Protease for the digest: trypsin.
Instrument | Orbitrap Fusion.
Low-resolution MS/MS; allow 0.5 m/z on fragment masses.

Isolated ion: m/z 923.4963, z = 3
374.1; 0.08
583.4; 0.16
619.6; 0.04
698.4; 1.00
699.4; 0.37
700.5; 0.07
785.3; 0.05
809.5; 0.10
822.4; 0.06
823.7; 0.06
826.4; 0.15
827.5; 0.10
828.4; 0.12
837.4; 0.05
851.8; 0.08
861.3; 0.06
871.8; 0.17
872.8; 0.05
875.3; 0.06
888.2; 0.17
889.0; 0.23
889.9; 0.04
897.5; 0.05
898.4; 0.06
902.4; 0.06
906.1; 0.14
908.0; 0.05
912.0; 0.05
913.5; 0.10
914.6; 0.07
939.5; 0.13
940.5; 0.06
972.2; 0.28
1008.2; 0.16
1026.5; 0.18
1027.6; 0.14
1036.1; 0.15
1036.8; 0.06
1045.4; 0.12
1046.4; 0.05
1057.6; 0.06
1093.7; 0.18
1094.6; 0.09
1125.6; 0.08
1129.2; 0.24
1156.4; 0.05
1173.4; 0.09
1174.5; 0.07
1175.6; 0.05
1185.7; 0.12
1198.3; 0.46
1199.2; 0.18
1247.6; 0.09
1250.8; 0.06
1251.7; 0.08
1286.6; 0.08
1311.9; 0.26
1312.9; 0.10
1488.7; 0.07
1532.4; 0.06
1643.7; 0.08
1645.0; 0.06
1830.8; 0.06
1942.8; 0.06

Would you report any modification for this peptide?
None.

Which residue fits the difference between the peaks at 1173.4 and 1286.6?
Between the peaks lies a gap of 113.2, matching leucine or isoleucine (L/I), for which the residue mass is 113.1.

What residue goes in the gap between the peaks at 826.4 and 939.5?
Observed difference: 113.1. Matching residue: leucine or isoleucine (L/I). Residue mass: 113.1.

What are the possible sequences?
GLVELADGGTLFLDEIGELQPNIQVK (confidence 99%)

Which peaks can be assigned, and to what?
y3 +QVK: 374.1
y7: 826.4
y8 +L: 939.5
y10 +GE: 1125.6
y15++: 871.8
y20++: 1093.7
y21++ +A: 1129.2
y22++ +L: 1185.7
b10: 913.5
b11 +L: 1026.5
b12 +F: 1173.4
b13 +L: 1286.6
b16 +DEI: 1643.7
b16++: 822.4
b19 +GEL: 1942.8
b19++: 972.2
b23++: 1198.3
b25++ +QV: 1311.9
y7-NH3: 809.5
b6 or y5-H2O: 583.4
y6 or b7: 698.4
y19++ or b20++: 1036.1
y7 isotope: 827.5
b10 isotope: 914.6
y8 isotope: 940.5
b11 isotope: 1027.6
b12 isotope: 1174.5

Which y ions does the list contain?
y3, y7, y8, y10, y15, y20, y21 and y22.

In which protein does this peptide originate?
HTH-type transcriptional regulatory protein TyrR (PTZ04_21940, A0ABT5UVC1), residues 246 to 271 (not unique: other genes encoding it, 2).

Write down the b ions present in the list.
b10, b11, b12, b13, b16, b19, b23 and b25.